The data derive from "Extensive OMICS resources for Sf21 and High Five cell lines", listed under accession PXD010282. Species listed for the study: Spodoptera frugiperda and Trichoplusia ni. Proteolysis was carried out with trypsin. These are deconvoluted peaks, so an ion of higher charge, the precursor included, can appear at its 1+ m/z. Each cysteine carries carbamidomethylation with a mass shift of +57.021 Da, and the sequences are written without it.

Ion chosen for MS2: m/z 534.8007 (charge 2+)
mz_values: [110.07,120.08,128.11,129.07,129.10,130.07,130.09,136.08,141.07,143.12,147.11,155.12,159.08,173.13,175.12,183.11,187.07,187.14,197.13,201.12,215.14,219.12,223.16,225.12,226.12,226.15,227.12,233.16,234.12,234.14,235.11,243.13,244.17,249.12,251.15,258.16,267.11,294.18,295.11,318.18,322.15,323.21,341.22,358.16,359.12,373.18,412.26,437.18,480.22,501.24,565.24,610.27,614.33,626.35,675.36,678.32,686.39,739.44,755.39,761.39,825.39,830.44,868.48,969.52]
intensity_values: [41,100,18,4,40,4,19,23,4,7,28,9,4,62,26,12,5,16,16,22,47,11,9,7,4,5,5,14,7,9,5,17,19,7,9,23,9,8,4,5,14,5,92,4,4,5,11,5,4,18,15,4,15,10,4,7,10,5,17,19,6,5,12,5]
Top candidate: VTLEDVAPPK (confident)
Modifications: none | Elemental formula: C48H81N11O16 | Matched intensity: 37% | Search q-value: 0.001 | Residues whose order the peaks leave open: D5-V6
Interpreted peaks:
y1: 147.11
y2: 244.17
y3: 341.22
y4: 412.26
y6: 626.35
y7: 755.39
y8: 868.48
y9: 969.52
b2: 201.12
y1-H2O: 129.10
y1-NH3: 130.09
y2-H2O: 226.15
y3-H2O: 323.21
b2-H2O: 183.11
a2: 173.13
LED internal: 358.16